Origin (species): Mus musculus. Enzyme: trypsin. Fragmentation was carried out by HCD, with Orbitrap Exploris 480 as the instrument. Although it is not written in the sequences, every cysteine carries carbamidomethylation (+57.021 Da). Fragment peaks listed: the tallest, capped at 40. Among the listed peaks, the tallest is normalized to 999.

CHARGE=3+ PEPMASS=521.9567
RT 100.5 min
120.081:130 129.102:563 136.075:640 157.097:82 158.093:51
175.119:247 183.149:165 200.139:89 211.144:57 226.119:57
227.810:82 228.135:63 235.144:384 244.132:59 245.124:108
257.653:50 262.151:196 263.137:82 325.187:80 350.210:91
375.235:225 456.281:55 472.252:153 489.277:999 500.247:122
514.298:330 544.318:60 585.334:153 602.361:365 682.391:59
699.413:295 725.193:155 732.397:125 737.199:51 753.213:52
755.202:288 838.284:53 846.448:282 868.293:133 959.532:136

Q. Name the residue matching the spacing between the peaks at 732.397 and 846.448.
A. That is a gap of 114.051, so it matches asparagine (N) (residue mass 114.043).

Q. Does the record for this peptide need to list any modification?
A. No, none to report.

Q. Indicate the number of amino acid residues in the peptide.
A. A total of 13 residues.

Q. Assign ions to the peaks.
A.
  175.119 y1 +R
  514.298 y4 +PLE
  257.653 y4^2
  585.334 y5 +A
  732.397 y6 +F
  846.448 y7 +N
  959.532 y8 +L
  544.318 y9^2 +K
  263.137 b2 +YV
  158.093 y1-NH3
  235.144 a2
  456.281 int. VDKL
  120.081 imm F
  136.075 imm Y

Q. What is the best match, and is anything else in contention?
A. YVVDKLNFAPLER
Estimated confidence: 0.99

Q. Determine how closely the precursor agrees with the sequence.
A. The calculated m/z is 521.9558, so the error is +1.7 ppm.

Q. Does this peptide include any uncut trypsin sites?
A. n = 1; after K5.

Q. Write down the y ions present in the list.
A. y1, y4, y5, y6, y7, y8 and y9.